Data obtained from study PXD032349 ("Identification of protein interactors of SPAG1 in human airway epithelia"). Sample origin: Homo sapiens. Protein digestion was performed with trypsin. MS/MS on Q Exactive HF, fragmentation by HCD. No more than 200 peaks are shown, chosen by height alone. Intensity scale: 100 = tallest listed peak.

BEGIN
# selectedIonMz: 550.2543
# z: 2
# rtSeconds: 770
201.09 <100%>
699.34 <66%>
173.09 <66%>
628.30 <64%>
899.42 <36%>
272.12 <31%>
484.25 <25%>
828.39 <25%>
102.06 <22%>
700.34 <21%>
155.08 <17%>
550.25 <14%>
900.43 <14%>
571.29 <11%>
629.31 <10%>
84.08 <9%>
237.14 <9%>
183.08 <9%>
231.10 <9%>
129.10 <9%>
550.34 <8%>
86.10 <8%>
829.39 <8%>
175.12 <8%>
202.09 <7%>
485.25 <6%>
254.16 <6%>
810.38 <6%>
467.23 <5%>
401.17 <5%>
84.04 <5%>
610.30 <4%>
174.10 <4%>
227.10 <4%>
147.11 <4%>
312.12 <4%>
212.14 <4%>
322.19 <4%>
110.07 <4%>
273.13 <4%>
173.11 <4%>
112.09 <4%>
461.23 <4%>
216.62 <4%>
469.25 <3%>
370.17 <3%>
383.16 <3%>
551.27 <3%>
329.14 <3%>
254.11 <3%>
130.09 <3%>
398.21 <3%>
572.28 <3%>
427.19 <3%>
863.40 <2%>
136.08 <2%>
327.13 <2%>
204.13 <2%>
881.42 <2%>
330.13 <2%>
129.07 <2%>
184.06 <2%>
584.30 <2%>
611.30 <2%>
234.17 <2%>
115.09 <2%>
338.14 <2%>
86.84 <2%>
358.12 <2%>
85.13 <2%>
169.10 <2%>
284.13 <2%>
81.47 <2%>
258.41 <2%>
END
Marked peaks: imm. E-H2O at 84.04, imm. E at 102.06, imm. R-NH3 at 112.09, internal AG at 129.07, a2 at 173.09, a2 iso1 at 174.10, b2-H2O at 183.08, b2 at 201.09, b2 iso1 at 202.09, y2 at 231.10, b3-H2O at 254.11, internal PR at 254.16, b3 at 272.12, b3 iso1 at 273.13, internal EAE-H2O at 312.12, internal AEAG at 329.14, internal EAE at 330.13, y3-NH3 at 370.17, b4-H2O at 383.16, internal GSPR at 398.21, b4 at 401.17, y4-NH3 at 467.23, y4 at 484.25, y4 iso1 at 485.25, p++ at 550.25, y5 at 571.29, y5 iso1 at 572.28, y6-H2O at 610.30, y6-H2O iso1 at 611.30, y6 at 628.30, y6 iso1 at 629.31, y7 at 699.34, y7 iso1 at 700.34, y8-H2O at 810.38, y8 at 828.39, y8 iso1 at 829.39, y9-H2O at 881.42, y9 at 899.42, y9 iso1 at 900.43
Peptide matches:
1. AEAEAGSPRPD (99%)
Modified residues: none
Molecular formula: C44H70N14O19
Calculated mass: 1098.4942 Da
Mass error: -0.1 ppm
Matched intensity: 81%
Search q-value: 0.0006
Source protein: Epiplakin (EPPK1, P58107)
Observed mass: 1098.494 Da
Peptide ends: one end was not made by the enzyme
Order not shown by the fragments: A1-E2, P8-R9, P10-D11